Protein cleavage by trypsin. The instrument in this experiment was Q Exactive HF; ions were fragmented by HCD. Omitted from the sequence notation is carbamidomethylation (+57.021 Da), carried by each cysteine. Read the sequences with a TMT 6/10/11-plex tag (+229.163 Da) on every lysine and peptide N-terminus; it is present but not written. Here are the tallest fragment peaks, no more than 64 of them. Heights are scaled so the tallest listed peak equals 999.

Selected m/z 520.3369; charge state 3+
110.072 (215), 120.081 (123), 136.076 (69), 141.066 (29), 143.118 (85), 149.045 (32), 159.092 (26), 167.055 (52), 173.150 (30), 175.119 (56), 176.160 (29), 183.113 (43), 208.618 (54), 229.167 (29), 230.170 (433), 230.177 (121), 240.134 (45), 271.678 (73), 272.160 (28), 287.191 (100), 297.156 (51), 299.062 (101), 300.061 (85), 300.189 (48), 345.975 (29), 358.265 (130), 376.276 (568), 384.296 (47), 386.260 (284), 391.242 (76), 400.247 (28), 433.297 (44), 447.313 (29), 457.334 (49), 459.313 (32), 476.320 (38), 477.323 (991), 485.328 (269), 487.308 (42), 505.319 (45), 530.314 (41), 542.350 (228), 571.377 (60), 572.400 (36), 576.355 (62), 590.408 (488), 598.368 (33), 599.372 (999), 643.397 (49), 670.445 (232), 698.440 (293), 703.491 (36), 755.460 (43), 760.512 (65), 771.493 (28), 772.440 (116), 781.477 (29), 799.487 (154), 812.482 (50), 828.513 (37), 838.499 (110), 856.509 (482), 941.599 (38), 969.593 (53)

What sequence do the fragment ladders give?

The precursor m/z of 520.3369 at charge 3+ translates to a neutral mass of 1557.989 Da.

Reading the y ions from the C-terminus, with water plus a proton (19.018) as the start:
y1 376.276: +357.258 = K(+229.16)
y2 477.323: +101.047 = T
y3 590.408: +113.085 = L/I
y4 703.491: +113.083 = L/I
y5 760.512: +57.021 = G
Gap from the last y ion to MH+: 798.48 = unidentified residues

b series, N-terminal residue first, counted from a proton (1.007):
b1 287.191: +286.184 = G with the terminal +229.16
b2 386.260: +99.069 = V
b3 485.328: +99.068 = V
b4 542.350: +57.022 = G
b5 599.372: +57.022 = G
b6 698.440: +99.068 = V
b7 799.487: +101.047 = T
b8 856.509: +57.022 = G
b9 969.593: +113.084 = L/I
Spacing between the final b ion and MH+ minus water: 571.39 = unidentified residues

Answer: the peptide is GVVGGVTGIITK, with calculated mass 1557.986 Da. Note that the steps do not separate L from I.

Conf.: secure
Labelled peaks:
| m/z | ion |
|---|---|
| 230.170 | whole tag |
| 272.160 | internal TGI |
| 287.191 | b1 |
| 358.265 | a2 |
| 376.276 | y1 |
| 386.260 | b2 |
| 457.334 | a3 |
| 459.313 | y2-H2O |
| 477.323 | y2 |
| 485.328 | b3 |
| 542.350 | b4 |
| 571.377 | a5 |
| 572.400 | y3-H2O |
| 590.408 | y3 |
| 599.372 | b5 |
| 670.445 | a6 |
| 698.440 | b6 |
| 703.491 | y4 |
| 760.512 | y5 |
| 771.493 | a7 |
| 781.477 | b7-H2O |
| 799.487 | b7 |
| 828.513 | a8 |
| 838.499 | b8-H2O |
| 856.509 | b8 |
| 941.599 | a9 |
| 969.593 | b9 |